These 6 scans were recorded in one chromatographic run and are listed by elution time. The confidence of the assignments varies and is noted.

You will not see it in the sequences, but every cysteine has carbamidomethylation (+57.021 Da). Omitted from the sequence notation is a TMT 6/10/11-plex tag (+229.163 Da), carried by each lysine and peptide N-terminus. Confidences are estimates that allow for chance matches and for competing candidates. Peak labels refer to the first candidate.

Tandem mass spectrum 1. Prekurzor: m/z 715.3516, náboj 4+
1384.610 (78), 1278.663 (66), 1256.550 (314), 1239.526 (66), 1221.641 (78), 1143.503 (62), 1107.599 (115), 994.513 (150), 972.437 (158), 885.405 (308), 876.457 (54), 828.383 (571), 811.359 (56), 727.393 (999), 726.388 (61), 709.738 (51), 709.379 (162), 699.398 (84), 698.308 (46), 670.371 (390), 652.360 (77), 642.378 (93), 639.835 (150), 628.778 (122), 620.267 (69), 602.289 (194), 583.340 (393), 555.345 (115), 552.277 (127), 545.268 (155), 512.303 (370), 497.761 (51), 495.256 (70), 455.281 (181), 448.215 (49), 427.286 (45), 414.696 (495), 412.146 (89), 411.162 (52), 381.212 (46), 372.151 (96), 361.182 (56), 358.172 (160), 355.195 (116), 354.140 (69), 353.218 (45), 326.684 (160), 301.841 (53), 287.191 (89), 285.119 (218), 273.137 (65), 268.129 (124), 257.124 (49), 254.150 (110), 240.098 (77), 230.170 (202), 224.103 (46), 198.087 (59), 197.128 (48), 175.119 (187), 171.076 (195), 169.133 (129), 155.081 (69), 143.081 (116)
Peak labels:
m/z 175.119: y(1) +R
m/z 361.182: y(3) +GE
m/z 448.215: y(4) +S
m/z 545.268: y(5) +P
m/z 273.137: y(5)^2
m/z 602.289: y(6) +G
m/z 358.172: y(7)^2 +P[+15.9949]
m/z 828.383: y(8) +P[+15.9949]
m/z 414.696: y(8)^2
m/z 885.405: y(9) +G
m/z 972.437: y(10) +S
m/z 1143.503: y(12) +GN
m/z 1256.550: y(13) +P[+15.9949]
m/z 628.778: y(13)^2
m/z 1384.610: y(15) +GA
m/z 287.191: b(1) +G
m/z 455.281: b(3) +PA
m/z 512.303: b(4) +G
m/z 583.340: b(5) +A
m/z 670.371: b(6) +S
m/z 727.393: b(7) +G
m/z 994.513: b(10) +PP[+15.9949]G
m/z 1107.599: b(11) +L
m/z 1221.641: b(12) +N
m/z 1278.663: b(13) +G
m/z 698.308: y(7)-NH3
m/z 811.359: y(8)-NH3
m/z 1239.526: y(13)-NH3
m/z 620.267: y(13)-NH3^2
m/z 652.360: b(6)-H2O
m/z 709.379: b(7)-H2O
m/z 427.286: a(3)
m/z 555.345: a(5)
m/z 642.378: a(6)
m/z 699.398: a(7)
m/z 143.081: internal P[+15.9949]G-CO
m/z 155.081: internal GP
m/z 169.133: internal PV-CO
m/z 171.076: internal P[+15.9949]G
m/z 197.128: internal PV
m/z 254.150: internal GPV
m/z 268.129: internal GPP[+15.9949]
m/z 285.119: internal P[+15.9949]GN
m/z 372.151: internal P[+15.9949]GNS
m/z 381.212: internal PP[+15.9949]GL
m/z 495.256: internal PP[+15.9949]GLN
m/z 552.277: internal PP[+15.9949]GLNG
m/z 230.170: whole tag
Top candidate: GPAGASGPP[+15.9949]GLNGPVGAP[+15.9949]GNSGP[+15.9949]P[+15.9949]GPSGER (70%) / none of these (30%)

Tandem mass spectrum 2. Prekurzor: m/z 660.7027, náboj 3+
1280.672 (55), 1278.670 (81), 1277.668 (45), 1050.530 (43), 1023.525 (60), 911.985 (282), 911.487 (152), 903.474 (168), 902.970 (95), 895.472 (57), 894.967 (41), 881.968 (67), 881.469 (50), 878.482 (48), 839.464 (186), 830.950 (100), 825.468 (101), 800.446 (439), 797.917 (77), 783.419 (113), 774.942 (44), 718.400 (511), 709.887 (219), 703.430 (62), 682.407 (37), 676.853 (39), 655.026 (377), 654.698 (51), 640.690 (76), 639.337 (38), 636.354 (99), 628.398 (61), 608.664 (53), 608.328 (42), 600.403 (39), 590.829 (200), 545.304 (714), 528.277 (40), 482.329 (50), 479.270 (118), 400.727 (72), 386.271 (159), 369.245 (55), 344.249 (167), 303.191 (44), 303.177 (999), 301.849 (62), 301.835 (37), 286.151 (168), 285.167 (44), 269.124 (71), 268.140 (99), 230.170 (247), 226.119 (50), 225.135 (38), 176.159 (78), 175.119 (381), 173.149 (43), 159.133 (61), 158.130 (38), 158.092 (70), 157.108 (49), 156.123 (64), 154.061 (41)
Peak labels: -
Top candidate: no confident match

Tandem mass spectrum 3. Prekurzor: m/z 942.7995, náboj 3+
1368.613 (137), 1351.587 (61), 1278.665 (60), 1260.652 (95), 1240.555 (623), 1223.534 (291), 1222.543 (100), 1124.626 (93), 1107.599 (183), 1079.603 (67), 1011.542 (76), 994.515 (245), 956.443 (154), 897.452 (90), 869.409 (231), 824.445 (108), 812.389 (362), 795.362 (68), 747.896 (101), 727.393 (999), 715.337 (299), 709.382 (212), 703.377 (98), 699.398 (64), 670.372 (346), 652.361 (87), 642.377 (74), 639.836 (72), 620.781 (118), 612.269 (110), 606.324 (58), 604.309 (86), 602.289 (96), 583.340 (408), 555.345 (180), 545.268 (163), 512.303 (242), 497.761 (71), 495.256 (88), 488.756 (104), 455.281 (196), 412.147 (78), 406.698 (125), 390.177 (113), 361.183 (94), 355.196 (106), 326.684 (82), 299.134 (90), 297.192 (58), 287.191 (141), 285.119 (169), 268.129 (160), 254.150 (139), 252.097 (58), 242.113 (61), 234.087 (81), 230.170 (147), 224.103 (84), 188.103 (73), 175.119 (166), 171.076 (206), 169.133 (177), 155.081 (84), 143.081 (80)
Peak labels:
m/z 175.119: y(1) +R
m/z 361.183: y(3) +GE
m/z 545.268: y(5) +PS
m/z 602.289: y(6) +G
m/z 715.337: y(7) +P[+15.9949]
m/z 812.389: y(8) +P
m/z 406.698: y(8)^2
m/z 869.409: y(9) +G
m/z 956.443: y(10) +S
m/z 287.191: b(1) +G
m/z 455.281: b(3) +PA
m/z 512.303: b(4) +G
m/z 583.340: b(5) +A
m/z 670.372: b(6) +S
m/z 727.393: b(7) +G
m/z 824.445: b(8) +P
m/z 994.515: b(10) +P[+15.9949]G
m/z 1107.599: b(11) +L
m/z 1278.665: b(13) +NG
m/z 795.362: y(8)-NH3
m/z 652.361: b(6)-H2O
m/z 709.382: b(7)-H2O
m/z 1260.652: b(13)-H2O
m/z 555.345: a(5)
m/z 642.377: a(6)
m/z 699.398: a(7)
m/z 1079.603: a(11)
m/z 143.081: internal P[+15.9949]G-CO
m/z 155.081: internal GP
m/z 171.076: internal P[+15.9949]G
m/z 224.103: internal SGP-H2O
m/z 242.113: internal SGP
m/z 254.150: internal GPV
m/z 268.129: internal GPP[+15.9949]
m/z 299.134: internal GPSG
m/z 495.256: internal PP[+15.9949]GLN
m/z 230.170: whole tag
Top candidate: GPAGASGPP[+15.9949]GLNGPVGAPGNSGPP[+15.9949]GPSGER (30%) / GPAGASGPPGLNGPVGAP[+15.9949]GNSGPP[+15.9949]GPSGER (10%) / none of these (60%)

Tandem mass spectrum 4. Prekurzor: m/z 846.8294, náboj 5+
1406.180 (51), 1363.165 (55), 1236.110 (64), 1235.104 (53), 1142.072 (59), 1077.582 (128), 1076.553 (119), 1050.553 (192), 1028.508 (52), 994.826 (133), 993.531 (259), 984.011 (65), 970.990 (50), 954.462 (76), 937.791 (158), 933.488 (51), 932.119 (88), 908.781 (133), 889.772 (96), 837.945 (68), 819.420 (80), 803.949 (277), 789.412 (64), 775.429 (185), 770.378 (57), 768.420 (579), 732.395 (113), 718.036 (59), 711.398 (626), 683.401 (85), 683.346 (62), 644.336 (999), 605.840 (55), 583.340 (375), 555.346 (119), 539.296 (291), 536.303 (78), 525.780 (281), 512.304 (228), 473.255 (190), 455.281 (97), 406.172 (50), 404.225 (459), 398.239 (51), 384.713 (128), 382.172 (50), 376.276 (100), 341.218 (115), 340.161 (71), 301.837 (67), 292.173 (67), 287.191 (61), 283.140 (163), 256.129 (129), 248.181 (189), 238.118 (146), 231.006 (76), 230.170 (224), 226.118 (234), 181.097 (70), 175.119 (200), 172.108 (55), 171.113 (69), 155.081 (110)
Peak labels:
m/z 175.119: y(1) +R
m/z 404.225: y(4) +TGA
m/z 1142.072: y(19)^2
m/z 1235.104: y(21)^2 +GE
m/z 889.772: y(23)^3 +PT
m/z 908.781: y(24)^3 +G
m/z 1406.180: y(25)^2 +S
m/z 937.791: y(25)^3
m/z 287.191: b(1) +G
m/z 455.281: b(3) +PA
m/z 512.304: b(4) +G
m/z 583.340: b(5) +A
m/z 711.398: b(6) +Q
m/z 768.420: b(7) +G
m/z 993.531: b(9) +PQ
m/z 1050.553: b(10) +G
m/z 555.346: a(5)
m/z 683.401: a(6)
m/z 226.118: internal PAG
m/z 238.118: internal GPT-H2O
m/z 256.129: internal GPT
m/z 283.140: internal QGP
m/z 340.161: internal GPQG
m/z 230.170: whole tag
Top candidate: GPAGAQGPQGPTGLSGPTGEM[+15.9949]GQTGSDGKDGAKGDTGAR with an M+1 precursor (85%) / none of these (15%)
Matched intensity: 49%; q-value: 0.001

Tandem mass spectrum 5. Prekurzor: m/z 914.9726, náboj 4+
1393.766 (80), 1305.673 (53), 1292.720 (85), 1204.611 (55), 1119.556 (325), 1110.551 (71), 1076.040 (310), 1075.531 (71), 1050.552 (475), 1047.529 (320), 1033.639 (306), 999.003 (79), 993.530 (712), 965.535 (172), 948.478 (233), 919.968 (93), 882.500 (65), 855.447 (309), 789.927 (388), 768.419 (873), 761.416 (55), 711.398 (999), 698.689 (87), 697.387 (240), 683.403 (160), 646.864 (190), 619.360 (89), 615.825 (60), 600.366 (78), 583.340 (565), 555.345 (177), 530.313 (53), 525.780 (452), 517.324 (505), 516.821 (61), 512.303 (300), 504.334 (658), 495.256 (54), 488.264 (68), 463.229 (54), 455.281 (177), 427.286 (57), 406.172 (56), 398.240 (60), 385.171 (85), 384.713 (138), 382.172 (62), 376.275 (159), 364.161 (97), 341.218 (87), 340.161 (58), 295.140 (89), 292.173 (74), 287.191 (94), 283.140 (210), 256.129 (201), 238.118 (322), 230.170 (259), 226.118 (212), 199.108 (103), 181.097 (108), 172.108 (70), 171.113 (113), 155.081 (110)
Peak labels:
m/z 376.275: y(1) +K
m/z 504.334: y(3) +GA
m/z 619.360: y(4) +D
m/z 1033.639: y(6) +GK
m/z 517.324: y(6)^2
m/z 1292.720: y(9) +GSD
m/z 646.864: y(9)^2
m/z 1393.766: y(10) +T
m/z 697.387: y(10)^2
m/z 761.416: y(11)^2 +Q
m/z 789.927: y(12)^2 +G
m/z 855.447: y(13)^2 +M
m/z 919.968: y(14)^2 +E
m/z 948.478: y(15)^2 +G
m/z 999.003: y(16)^2 +T
m/z 1047.529: y(17)^2 +P
m/z 698.689: y(17)^3
m/z 1076.040: y(18)^2 +G
m/z 1119.556: y(19)^2 +S
m/z 1204.611: y(21)^2 +GL
m/z 287.191: b(1) +G
m/z 455.281: b(3) +PA
m/z 512.303: b(4) +G
m/z 583.340: b(5) +A
m/z 711.398: b(6) +Q
m/z 768.419: b(7) +G
m/z 993.530: b(9) +PQ
m/z 1050.552: b(10) +G
m/z 1305.673: b(13) +PTG
m/z 1110.551: y(19)-H2O^2
m/z 427.286: a(3)
m/z 555.345: a(5)
m/z 683.403: a(6)
m/z 965.535: a(9)
m/z 155.081: internal GP
m/z 171.113: internal GL
m/z 181.097: internal PT-H2O
m/z 199.108: internal PT
m/z 226.118: internal PQ
m/z 238.118: internal GPT-H2O
m/z 256.129: internal GPT
m/z 283.140: internal QGP
m/z 340.161: internal GPQG
m/z 385.171: internal PTGE
m/z 530.313: internal DGK
m/z 230.170: whole tag
Top candidate: GPAGAQGPQGPTGLSGPTGEMGQTGSDGKDGAK with an M+1 precursor (99%)
Matched intensity: 87%; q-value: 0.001

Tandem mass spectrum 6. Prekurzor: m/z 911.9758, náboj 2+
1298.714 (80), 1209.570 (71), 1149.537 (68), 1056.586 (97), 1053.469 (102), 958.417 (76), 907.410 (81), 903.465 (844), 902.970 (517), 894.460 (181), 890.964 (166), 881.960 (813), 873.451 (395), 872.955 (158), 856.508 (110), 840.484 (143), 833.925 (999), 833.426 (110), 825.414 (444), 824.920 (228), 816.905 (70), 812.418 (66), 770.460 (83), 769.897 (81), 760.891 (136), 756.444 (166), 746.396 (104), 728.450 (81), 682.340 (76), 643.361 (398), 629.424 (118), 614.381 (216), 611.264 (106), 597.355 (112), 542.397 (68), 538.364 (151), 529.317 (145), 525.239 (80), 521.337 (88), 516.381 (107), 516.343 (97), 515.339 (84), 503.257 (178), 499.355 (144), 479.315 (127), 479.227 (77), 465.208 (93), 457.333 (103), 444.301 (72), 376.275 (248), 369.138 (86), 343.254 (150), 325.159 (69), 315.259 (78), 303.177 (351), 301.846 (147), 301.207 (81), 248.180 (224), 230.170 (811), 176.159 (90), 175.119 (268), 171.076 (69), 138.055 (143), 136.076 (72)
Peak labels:
m/z 175.119: y(1) +R
m/z 303.177: y(2) +Q
m/z 525.239: y(4) +AE[+21.9819]
m/z 1209.570: y(10)
m/z 343.254: b(1) +I
m/z 499.355: b(2) +R
m/z 614.381: b(3) +D
m/z 856.508: b(5) +LE
m/z 1056.586: b(7) +AE
m/z 1298.714: b(9) +LE
m/z 760.891: b(11)^2 +AE[+21.9819]
m/z 824.920: b(12)^2 +Q
m/z 597.355: b(3)-NH3
m/z 315.259: a(1)
m/z 902.970: prec-H2O^2
m/z 903.465: prec-NH3^2
m/z 230.170: whole tag
m/z 825.414: b(12)^2+i
Top candidate: IRDLEAELEAEQR + a sodium ion in place of a proton (+21.982 Da) (site open) (90%)

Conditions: Sample source (organism): Haliotis discus hannai. Sample conditions: run type: fraction series; material: cerebral ganglion; time of day: 00:00 (group D) and 12:00 (group L) mixed in TMT set. The enzyme used for digestion was trypsin. Instrument and fragmentation method: LTQ FT, HCD.